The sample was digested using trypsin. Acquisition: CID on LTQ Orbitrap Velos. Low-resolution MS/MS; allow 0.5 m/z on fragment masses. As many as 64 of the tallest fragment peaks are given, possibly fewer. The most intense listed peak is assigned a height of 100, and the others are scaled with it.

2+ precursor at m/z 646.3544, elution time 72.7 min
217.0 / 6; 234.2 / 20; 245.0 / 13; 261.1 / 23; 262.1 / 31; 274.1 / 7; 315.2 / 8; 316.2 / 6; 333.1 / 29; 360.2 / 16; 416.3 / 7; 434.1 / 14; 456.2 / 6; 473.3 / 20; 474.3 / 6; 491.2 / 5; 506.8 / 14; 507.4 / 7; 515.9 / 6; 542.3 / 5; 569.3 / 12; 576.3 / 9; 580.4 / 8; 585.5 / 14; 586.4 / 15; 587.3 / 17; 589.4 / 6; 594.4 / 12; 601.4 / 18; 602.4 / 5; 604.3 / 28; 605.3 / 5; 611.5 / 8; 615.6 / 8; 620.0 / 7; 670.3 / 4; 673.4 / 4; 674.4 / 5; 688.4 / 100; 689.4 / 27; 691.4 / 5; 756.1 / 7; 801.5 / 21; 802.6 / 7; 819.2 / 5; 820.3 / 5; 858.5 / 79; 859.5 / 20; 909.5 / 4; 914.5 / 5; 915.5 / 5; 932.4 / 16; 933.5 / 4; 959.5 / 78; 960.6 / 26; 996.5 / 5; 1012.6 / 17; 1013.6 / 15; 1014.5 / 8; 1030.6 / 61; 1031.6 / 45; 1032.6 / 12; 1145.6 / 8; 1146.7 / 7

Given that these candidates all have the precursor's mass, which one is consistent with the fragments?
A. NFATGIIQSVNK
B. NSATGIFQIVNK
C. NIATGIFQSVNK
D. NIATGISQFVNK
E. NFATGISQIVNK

Answer: E
Matched b and y ions per candidate: 17 for A, 10 for B, 6 for C, 7 for D and 20 for E.

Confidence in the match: 0.99
Peak identities:
mz,ion
261.1,y2+ +NK
360.2,y3+ +V
473.3,y4+ +I
601.4,y5+ +Q
688.4,y6+ +S
801.5,y7+ +I
858.5,y8+ +G
959.5,y9+ +T
1030.6,y10+ +A
515.9,y10++
589.4,y11++ +F
262.1,b2+ +NF
333.1,b3+ +A
434.1,b4+ +T
491.2,b5+ +G
604.3,b6+ +I
691.4,b7+ +S
819.2,b8+ +Q
932.4,b9+ +I
1145.6,b11+ +VN
456.2,y4-NH3+
670.3,y6-H2O+
1012.6,y10-H2O+
506.8,y10-H2O++
580.4,y11-H2O++
245.0,b2-NH3+
315.2,b3-H2O+
416.3,b4-H2O+
586.4,b6-H2O+
587.3,b6-NH3+
673.4,b7-H2O+
674.4,b7-NH3+
914.5,b9-H2O+
915.5,b9-NH3+
234.2,a2+
576.3,a6+
602.4,y5+ isotope
605.3,b6+ isotope
689.4,y6+ isotope
802.6,y7+ isotope
859.5,y8+ isotope
933.5,b9+ isotope
960.6,y9+ isotope
1146.7,b11+ isotope